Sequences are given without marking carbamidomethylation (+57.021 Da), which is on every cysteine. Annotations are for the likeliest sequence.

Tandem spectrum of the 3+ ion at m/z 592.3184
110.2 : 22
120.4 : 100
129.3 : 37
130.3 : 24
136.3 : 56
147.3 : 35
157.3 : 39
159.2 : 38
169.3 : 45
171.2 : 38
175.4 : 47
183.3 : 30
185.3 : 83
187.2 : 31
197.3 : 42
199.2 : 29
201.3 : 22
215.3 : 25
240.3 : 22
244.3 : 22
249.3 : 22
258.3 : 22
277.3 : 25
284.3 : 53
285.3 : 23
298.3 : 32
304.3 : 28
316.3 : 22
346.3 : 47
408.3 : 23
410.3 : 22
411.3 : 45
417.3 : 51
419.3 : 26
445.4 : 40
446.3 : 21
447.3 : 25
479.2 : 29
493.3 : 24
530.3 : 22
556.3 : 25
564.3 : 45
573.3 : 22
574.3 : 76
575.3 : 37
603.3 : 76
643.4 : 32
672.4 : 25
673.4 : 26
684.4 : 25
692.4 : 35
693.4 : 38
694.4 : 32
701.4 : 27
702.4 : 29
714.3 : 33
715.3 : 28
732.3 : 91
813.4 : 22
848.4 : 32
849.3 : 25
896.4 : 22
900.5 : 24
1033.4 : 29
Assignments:
- y1+, 175.4
- y2+, 304.3
- y3+, 417.3
- y4+, 603.3
- y5+, 732.3
- y8+, 1033.4
- b2+, 171.2
- b3+, 284.3
- b4+, 447.3
- b6+, 643.4
- y1-H2O+, 157.3
- y6-H2O+, 813.4
- a4+, 419.3
- immonium Y, 136.3
- immonium W, 159.2
Top hit: LGLYPVVDSVEWIER
Confidence: 0.99
Close rivals: none
Formula: C83H127N19O24; Calculated mass: 1773.9301 Da; Share of listed intensity explained: 29%; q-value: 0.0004; Measured neutral mass: 1773.933 Da; Order taken from the database: L1-G2, P5-V6, D8-V10

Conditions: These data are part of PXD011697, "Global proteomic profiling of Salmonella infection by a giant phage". Species: Salmonella phage SPN3US. The sample: material: cells; medium: M9CA medium with glucose. The peptides come from proteins digested with trypsin. Mass spectrometer: Orbitrap Fusion Lumos. The fragment scans are low resolution (about ±0.5 m/z).